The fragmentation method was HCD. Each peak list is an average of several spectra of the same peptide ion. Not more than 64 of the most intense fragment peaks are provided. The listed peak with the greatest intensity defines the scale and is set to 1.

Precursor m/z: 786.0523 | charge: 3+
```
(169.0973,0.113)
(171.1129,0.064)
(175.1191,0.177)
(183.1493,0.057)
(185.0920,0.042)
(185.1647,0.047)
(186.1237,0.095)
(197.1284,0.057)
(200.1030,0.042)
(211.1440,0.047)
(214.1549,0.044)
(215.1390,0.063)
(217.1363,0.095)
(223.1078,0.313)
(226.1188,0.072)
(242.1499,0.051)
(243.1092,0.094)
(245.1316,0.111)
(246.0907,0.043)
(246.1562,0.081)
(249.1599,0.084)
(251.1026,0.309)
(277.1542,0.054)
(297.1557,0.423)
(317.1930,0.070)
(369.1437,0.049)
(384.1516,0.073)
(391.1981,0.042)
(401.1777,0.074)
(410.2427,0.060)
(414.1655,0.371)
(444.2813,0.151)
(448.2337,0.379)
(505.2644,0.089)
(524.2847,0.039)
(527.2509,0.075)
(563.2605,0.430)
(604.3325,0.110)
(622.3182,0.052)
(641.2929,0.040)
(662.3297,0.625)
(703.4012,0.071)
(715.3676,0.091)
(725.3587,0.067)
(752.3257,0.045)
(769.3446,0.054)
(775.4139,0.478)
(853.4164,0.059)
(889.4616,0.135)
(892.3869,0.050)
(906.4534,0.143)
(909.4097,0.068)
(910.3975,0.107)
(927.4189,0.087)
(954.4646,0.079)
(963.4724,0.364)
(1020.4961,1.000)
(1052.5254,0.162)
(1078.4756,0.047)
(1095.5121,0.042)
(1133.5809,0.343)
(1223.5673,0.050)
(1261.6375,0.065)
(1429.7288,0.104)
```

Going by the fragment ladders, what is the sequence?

The precursor at m/z 786.0523 with charge 3+ has a neutral mass of 2355.135 Da.

From the C-terminus, the y series, with water plus one proton (19.018) as its origin:
y1 175.1191: +156.1013 = R
y2 246.1562: +71.0371 = A
y3 317.1930: +71.0368 = A
y4 448.2337: +131.0407 = M
y5 563.2605: +115.0268 = D
y6 662.3297: +99.0692 = V
y7 775.4139: +113.0842 = L/I
y8 906.4534: +131.0395 = M
y9 963.4724: +57.0190 = G
y10 1020.4961: +57.0237 = G
y11 1133.5809: +113.0848 = L/I
y12 1261.6375: +128.0566 = Q
y14 1429.7288: +168.0913 = a gap that fits A + P (order open)
Going from the last y ion to the whole peptide (MH+): 926.41 = an unassigned stretch

Starting from a proton (1.007), the b series reads from the N-terminus:
b2 251.1026: +250.0953 = a gap that fits C + F, or S + Y (order open)
b3 414.1655: +163.0629 = Y
b4 527.2509: +113.0854 = L/I
b5 641.2929: +114.0420 = N
b6 769.3446: +128.0517 = Q
b8 927.4189: +158.0743 = a gap that fits A + S, or G + T (order open)
b10 1095.5121: +168.0932 = a gap that fits A + P (order open)
b11 1223.5673: +128.0552 = Q

What the steps support is {250.0953}YLNQ{158.0743}{168.0932}QLGGMLVDMAAR; they leave the rest open. L is written for L/I.

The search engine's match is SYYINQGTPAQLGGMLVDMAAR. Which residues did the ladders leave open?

SY weighs 250.095, for the gap of 250.0953.
GT weighs 158.069, for the gap of 158.0743.
PA weighs 168.090, for the gap of 168.0932.
The peptide's calculated mass is 2355.135 Da.

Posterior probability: 0.99
Ion assignments:
- 1020.4961: y10
- 662.3297: y6
- 775.4139: y7
- 563.2605: y5
- 297.1557: int PAQ
- 448.2337: y4
- 414.1655: b3
- 963.4724: y9
- 1133.5809: y11
- 223.1078: a2
- 251.1026: b2
- 175.1191: y1
- 906.4534: y8
- 169.0973: int PA
- 245.1316: int ML
- 910.3975: b8-NH3
- 1429.7288: y14
- 217.1363: int ML-CO
- 243.1092: int NQ
- 715.3676: y14(2+)
- 927.4189: b8
- 249.1599: int YI-CO
- 246.1562: y2
- 527.2509: b4
- 401.1777: int NQGT
- 317.1930: y3
- 909.4097: b8-H2O
- 1261.6375: y12
- 171.1129: int LG
- 410.2427: int PAQL
- 277.1542: int YI
- 769.3446: b6
- 622.3182: y12-H2O(2+)
- 242.1499: int QL
- 1223.5673: b11
- 1078.4756: b10-NH3
- 752.3257: b6-NH3
- 214.1549: int QL-CO
- 246.0907: int GGM
- 1095.5121: b10
- 200.1030: int AQ
- 391.1981: int YIN
- 641.2929: b5
- 524.2847: int PAQLGG